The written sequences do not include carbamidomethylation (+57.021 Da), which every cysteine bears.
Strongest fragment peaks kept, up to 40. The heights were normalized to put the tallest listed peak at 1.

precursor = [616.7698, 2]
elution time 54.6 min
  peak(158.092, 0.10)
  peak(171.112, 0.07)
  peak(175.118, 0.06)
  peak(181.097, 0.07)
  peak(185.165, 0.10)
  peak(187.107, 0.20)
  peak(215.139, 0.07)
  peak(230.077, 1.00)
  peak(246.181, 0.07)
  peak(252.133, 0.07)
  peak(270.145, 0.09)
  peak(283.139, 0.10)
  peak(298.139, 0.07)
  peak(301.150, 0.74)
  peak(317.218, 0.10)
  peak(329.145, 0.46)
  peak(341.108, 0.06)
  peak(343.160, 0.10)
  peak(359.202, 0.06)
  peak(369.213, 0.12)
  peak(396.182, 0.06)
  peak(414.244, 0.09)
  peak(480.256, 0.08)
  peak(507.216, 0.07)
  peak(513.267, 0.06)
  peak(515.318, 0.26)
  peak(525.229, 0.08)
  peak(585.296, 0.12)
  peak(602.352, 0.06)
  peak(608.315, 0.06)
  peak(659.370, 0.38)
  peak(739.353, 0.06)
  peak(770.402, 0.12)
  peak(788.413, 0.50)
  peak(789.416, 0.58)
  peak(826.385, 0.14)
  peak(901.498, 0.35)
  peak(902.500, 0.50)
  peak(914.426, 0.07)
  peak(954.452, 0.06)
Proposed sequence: YDQSMQAYAR
Conf.: very likely
PTMs: none
Calculated mass: 1231.5292 Da
Precursor error: -3.3 ppm
Backbone bonds with an ion: 6 of 9
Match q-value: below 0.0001
Protein match: ABC transporter, ATP-binding/permease protein (SPO2335, Q5LQZ7)
Protein's organism: Ruegeria pomeroyi
Measured neutral mass: 1231.525 Da
Order not fixed by the main ion series: Y1-D2, A7-A9
Assigned peaks: {"158.092": "y1-NH3", "175.118": "y1", "480.256": "y4", "608.315": "y5", "739.353": "y6", "826.385": "y7", "954.452": "y8"}
Probable second peptide in the scan: GGDVIEGSPTAVK [z=2] - b3 230.077, y2 246.181, y3 317.218, b4 329.145, y5 515.318, y6 602.352, y7 659.370, y8 788.413, y9 901.498

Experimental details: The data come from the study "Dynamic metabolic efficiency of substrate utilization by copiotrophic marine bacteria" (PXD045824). Organisms in this study: Alteromonas macleodii and Ruegeria pomeroyi DSS-3. Conditions of this sample: strain: DSS-3; material: cells; medium: acetate. Digestion was done with trypsin. The experiment used Orbitrap Fusion as its mass spectrometer.